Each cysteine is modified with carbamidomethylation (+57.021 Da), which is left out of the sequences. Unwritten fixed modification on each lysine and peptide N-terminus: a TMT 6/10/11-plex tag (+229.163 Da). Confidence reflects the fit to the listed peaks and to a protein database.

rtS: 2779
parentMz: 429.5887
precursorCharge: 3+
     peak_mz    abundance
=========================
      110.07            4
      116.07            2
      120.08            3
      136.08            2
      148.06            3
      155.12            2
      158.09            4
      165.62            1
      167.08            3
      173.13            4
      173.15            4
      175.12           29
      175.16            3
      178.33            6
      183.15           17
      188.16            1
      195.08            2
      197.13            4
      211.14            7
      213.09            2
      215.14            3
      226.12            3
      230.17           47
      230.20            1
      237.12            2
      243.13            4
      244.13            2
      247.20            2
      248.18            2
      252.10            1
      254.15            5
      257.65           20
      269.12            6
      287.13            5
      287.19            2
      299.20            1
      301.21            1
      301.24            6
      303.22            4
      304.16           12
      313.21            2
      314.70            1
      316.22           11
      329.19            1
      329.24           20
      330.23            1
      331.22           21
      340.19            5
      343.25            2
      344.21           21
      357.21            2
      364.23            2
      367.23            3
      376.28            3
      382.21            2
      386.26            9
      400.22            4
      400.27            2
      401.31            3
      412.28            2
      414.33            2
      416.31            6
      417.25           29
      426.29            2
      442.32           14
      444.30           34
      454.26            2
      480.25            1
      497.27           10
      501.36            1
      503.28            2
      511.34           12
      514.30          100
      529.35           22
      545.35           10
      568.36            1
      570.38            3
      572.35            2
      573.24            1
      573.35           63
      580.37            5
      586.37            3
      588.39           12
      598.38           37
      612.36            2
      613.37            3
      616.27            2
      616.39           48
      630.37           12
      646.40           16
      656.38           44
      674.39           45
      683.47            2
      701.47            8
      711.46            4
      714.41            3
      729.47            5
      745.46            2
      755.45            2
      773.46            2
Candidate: TLETVPLER (very strong)
Modified residues: only the fixed ones
Elemental formula: C54[13C]4H100N13[15N]O18
Theoretical neutral mass: 1285.7445 Da
Precursor mass error: -0.1 ppm
Bond coverage: 8 of 8
Protein: Heterogeneous nuclear ribonucleoproteins A2/B1 (HNRNPA2B1, P22626)
Protein positions: 4-12
Observed mass: 1285.744 Da
Order not shown by the fragments: none
What each peak is:
  158.09 y1-NH3
  175.12 y1
  183.15 internal-PL-CO
  197.13 internal-VP
  211.14 internal-PL
  215.14 internal-LE-CO
  230.17 intact tag
  243.13 internal-LE
  257.65 y4++
  287.13 y2-NH3
  303.22 a1
  304.16 y2
  331.22 b1
  340.19 internal-PLE
  400.22 y3-NH3
  416.31 a2
  417.25 y3
  426.29 b2-H2O
  444.30 b2
  497.27 y4-NH3
  514.30 y4
  545.35 a3
  573.35 b3
  613.37 y5
  646.40 a4
  656.38 b4-H2O
  674.39 b4
  714.41 y6
  745.46 a5
  755.45 b5-H2O
  773.46 b5

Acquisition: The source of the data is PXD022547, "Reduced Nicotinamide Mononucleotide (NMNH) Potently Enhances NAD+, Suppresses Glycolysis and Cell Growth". This sample is of Homo sapiens origin. Experimental condition: material: cultured cells. Digestion: trypsin. MS instrument: Orbitrap Fusion Lumos | fragmentation: HCD.